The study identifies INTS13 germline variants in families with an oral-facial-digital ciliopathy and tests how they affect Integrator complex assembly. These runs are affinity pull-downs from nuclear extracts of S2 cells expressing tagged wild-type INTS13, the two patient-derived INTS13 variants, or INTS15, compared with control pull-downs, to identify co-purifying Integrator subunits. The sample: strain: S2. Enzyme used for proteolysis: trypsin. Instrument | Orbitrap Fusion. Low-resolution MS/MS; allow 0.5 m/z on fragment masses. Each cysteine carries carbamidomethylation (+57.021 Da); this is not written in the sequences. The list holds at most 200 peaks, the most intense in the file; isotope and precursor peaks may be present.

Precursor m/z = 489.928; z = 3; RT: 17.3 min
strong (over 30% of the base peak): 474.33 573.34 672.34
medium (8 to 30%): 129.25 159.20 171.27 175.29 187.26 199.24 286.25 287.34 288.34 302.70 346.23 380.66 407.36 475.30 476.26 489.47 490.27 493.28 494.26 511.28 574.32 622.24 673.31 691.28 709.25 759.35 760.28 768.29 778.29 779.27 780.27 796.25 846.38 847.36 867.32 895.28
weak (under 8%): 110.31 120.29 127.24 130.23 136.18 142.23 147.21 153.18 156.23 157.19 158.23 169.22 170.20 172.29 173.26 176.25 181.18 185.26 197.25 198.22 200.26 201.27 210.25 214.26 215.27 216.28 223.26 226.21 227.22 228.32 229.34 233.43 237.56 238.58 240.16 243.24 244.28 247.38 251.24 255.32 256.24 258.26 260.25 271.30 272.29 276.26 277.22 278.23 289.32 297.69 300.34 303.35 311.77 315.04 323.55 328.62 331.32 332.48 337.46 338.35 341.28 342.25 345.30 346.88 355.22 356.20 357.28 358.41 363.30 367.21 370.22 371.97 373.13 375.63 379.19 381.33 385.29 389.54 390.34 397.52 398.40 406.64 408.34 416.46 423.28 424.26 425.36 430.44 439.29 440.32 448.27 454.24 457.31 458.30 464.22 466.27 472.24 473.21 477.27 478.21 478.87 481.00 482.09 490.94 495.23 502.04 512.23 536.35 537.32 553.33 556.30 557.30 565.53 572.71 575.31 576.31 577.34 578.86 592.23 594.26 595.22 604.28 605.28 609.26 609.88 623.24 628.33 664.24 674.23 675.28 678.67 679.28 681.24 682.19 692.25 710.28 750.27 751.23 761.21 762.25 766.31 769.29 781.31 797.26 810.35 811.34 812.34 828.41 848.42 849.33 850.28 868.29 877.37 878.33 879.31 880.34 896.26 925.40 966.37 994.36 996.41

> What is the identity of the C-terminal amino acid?
R, arginine.

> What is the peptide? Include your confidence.
1. RSYSQSSVVWIR, probability 0.99

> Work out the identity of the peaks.
- imm(W), 159.20
- y1, 175.29
- y4²⁺, 287.34
- y2, 288.34
- b6-H2O²⁺, 346.23
- y6²⁺, 380.66
- b3, 407.36
- b3 13C, 408.34
- y3, 474.33
- y3 13C, 475.30
- b4-H2O, 476.26
- b4, 494.26
- b4 13C, 495.23
- y4, 573.34
- y4 13C, 574.32
- b5, 622.24
- b5 13C, 623.24
- y5, 672.34
- y5 13C, 673.31
- b6-H2O, 691.28
- b6-H2O 13C, 692.25
- b6, 709.25
- b6 13C, 710.28
- y6, 759.35
- y6 13C, 760.28
- b7-H2O, 778.29
- b7, 796.25
- b7 13C, 797.26
- y7, 846.38
- y7 13C, 847.36
- b8, 895.28
- b8 13C, 896.26

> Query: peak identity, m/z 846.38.
The peak at m/z 846.38 is assigned to y7, which represents the last 7 residues (SSVVWIR), charge 1+.

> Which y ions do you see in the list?
y1, y2, y3, y4, y5, y6 and y7.